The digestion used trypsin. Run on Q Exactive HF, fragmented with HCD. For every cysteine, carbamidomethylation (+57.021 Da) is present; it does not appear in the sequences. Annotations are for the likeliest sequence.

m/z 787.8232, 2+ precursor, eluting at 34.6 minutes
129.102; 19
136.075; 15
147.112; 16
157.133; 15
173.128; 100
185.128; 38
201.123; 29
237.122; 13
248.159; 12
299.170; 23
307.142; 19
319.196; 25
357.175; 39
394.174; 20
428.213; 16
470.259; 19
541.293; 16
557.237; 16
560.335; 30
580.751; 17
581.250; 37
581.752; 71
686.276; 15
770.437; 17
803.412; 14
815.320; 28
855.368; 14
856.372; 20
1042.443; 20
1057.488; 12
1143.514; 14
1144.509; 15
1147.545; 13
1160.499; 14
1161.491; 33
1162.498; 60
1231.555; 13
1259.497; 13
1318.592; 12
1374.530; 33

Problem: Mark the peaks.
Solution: 173.128 [a2] | 357.175 [internal NLE] | 1374.530 [y11] | 201.123 [b2] | 815.320 [y6] | 1042.443 [y8] | 394.174 [y3] | 129.102 [y1-H2O] | 307.142 [y2] | 147.112 [y1] | 557.237 [y4] | 686.276 [y5] | 136.075 [immonium Y] | 1259.497 [y10]

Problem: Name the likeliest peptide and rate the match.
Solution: SIDGCNLEEYSCK (confident, 99%)

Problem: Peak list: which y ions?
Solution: y1, y2, y3, y4, y5, y6, y8, y10 and y11.